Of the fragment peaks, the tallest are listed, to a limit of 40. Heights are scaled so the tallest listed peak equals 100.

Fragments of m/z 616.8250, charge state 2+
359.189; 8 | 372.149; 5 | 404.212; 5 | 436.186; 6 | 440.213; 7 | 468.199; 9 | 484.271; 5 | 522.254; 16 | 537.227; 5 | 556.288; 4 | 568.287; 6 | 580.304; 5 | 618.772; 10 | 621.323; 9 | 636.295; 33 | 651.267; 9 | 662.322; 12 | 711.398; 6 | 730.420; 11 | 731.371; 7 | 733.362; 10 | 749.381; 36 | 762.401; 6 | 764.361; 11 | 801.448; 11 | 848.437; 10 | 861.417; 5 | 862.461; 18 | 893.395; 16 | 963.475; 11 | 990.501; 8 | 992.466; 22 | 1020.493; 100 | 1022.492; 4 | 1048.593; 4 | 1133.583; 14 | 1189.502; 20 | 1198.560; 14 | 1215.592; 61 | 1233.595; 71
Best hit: VLGDVQVYPDK
Conf.: 99%
Modified residues: none
Molecular formula: C56H89N13O18
Precursor mass error: -7.6 ppm
Bond coverage: 8 of 10
Protein: Elongation factor 2 (PDIGIT_LOCUS278, A0A9W4XJB9)
Location: 197-207
Organism: Periconia digitata
Precursor neutral mass: 1231.635 Da
Interpreted peaks: 359.19 y3, 522.25 y4, 621.32 y5, 749.38 y6, 848.44 y7, 963.48 y8, 1020.49 y9, 1133.58 y10, 484.27 b5, 711.40 b7, 731.37 y6-18
Likely interfering peptide: EIVELNGMSDK (2+, m/z 617.80): 537.23 y5, 764.36 y7, 893.40 y8, 992.47 y9

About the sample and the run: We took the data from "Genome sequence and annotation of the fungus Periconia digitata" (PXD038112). The sample was prepared from Periconia digitata. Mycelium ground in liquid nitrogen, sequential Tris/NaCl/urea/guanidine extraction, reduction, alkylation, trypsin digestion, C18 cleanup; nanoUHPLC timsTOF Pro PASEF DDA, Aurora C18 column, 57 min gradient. Experimental condition: strain: Y3 (CNCM I-4278); material: mycelium. Protein cleavage by trypsin. Data acquired on timsTOF Pro.